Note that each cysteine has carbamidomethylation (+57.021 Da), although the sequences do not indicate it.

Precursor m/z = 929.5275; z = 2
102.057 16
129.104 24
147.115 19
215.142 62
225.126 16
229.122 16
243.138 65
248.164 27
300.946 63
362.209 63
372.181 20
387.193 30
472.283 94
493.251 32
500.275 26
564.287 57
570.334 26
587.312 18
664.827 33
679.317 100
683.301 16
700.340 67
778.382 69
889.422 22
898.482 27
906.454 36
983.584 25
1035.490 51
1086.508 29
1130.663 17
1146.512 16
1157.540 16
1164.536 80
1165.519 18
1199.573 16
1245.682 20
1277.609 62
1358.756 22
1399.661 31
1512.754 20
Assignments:
y1	147.115
y4	472.283
y5	587.312
y9	983.584
y10	1130.663
y11	1245.682
y12	1358.756
b2	229.122
b4	387.193
b5	500.275
y1-H2O	129.104
imm(E)	102.057
Interpretation: IDTGLLDFGLIIDPVEK
Estimated probability: 0.99
Modifications: none; Calculated monoisotopic mass: 1857.0135 Da; Bond coverage: 9 of 16; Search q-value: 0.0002; Order taken from the database: I1-D2, T3-G4, G9-I12, P14-E16

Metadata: Sample details: material: bacterial cells; medium: meat simulation medium; time: exponential growth phase. Proteins were digested with trypsin. Note that the data were acquired on Q Exactive HF-X with HCD fragmentation.